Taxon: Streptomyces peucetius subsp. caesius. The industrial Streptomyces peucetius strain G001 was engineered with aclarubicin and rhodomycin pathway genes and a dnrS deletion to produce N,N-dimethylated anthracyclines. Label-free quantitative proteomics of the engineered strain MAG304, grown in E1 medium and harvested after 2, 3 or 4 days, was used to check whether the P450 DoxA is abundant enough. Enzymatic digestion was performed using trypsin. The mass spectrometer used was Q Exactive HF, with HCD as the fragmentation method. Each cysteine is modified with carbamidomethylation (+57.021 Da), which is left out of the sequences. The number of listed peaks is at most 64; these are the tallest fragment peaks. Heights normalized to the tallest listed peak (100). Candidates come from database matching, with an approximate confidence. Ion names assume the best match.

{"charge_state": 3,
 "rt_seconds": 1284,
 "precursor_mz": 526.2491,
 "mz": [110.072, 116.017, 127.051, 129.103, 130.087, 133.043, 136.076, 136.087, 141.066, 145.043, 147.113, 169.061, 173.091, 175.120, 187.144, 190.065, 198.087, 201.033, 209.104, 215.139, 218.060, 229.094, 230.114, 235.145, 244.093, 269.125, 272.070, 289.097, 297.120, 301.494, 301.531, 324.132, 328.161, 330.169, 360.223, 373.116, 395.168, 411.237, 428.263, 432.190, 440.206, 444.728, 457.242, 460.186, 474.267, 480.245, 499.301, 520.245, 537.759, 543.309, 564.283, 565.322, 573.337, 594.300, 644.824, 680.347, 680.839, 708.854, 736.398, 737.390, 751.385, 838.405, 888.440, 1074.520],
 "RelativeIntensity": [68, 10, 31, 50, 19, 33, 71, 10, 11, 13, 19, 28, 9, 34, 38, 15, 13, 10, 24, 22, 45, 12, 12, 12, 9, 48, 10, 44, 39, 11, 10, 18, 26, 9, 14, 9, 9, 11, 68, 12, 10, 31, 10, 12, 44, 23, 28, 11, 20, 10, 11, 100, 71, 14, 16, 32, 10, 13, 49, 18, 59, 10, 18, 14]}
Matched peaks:
175.120,y1 +R
428.263,y4 +PGV
565.322,y5 +H
680.347,y6 +D
751.385,y7 +A
888.440,y8 +H
444.728,y8^2
480.245,y9^2 +A
1074.520,y10 +D
537.759,y10^2
594.300,y11^2 +L
644.824,y12^2 +T
708.854,y14^2 +GA
218.060,b2 +CG
289.097,b3 +A
411.237,y4-NH3
133.043,a1
190.065,a2
520.245,p-H2O^3
173.091,int(AT)
187.144,int(TL-CO)
209.104,int(AH)
215.139,int(TL)
230.114,int(GAT)
324.132,int(DAH)
330.169,int(TLD)
395.168,int(DAHA)
110.072,immonium H
Assignment: CGATLDAHADHPGVR (0.99)
Mods: only the fixed ones | Theoretical neutral mass: 1575.7212 Da | Precursor mass error: +2.7 ppm | Source protein: Insulinase family protein (OGH68_27900, A0ABY6IIH3) | Protein's organism: Streptomyces peucetius | Precursor neutral mass: 1575.725 Da